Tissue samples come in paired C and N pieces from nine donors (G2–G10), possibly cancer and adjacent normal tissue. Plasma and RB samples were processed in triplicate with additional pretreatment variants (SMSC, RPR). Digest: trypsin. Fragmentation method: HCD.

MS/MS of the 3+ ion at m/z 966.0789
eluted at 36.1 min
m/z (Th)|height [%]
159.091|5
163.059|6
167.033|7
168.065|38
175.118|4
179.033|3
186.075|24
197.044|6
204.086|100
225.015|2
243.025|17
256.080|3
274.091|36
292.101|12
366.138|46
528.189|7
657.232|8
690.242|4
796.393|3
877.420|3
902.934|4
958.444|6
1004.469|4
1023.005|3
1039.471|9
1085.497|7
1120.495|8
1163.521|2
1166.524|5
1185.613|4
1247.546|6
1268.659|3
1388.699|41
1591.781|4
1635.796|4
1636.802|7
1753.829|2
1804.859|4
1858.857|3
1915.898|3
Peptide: unidentified
Neutral mass: 2895.215 Da